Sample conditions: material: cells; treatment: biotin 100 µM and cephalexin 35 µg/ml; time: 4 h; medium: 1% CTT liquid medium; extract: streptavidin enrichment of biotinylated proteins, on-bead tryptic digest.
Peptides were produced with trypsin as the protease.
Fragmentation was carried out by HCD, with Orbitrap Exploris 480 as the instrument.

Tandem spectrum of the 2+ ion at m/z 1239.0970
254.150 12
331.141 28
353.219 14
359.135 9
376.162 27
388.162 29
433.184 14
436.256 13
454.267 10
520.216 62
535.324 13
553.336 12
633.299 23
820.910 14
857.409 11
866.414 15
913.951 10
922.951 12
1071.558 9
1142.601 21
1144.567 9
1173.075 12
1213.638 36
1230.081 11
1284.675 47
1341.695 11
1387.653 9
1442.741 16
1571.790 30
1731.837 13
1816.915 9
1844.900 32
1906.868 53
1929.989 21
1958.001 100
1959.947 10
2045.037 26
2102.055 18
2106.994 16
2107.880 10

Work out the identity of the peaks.
b3-H2O = 254.150, internal-SGW = 331.141, b4-H2O = 353.219, y3-NH3 = 359.135, y3 = 376.162, internal-SGWG = 388.162, y4 = 433.184, y5 = 520.216, b6-H2O = 553.336, y6 = 633.299, b17-H2O(2+) = 857.409, b17(2+) = 866.414, b18-H2O(2+) = 913.951, b18(2+) = 922.951, b10 = 1071.558, b11 = 1142.601, b22(2+) = 1144.567, b23(2+) = 1173.075, b12 = 1213.638, b13 = 1284.675, b14 = 1341.695, b15 = 1442.741, b16 = 1571.790, b17 = 1731.837, a18 = 1816.915, b18 = 1844.900, y18 = 1906.868, a19 = 1929.989, b19 = 1958.001, b20 = 2045.037, b21 = 2102.055, y20 = 2106.994

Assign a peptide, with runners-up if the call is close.
  VATVSLPRSC(+57.02)AAAGTEC(+57.02)LISGWGN, 0.99

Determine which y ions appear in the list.
y3, y4, y5, y6, y18 and y20.

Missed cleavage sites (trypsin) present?
The peptide has 1, after R8.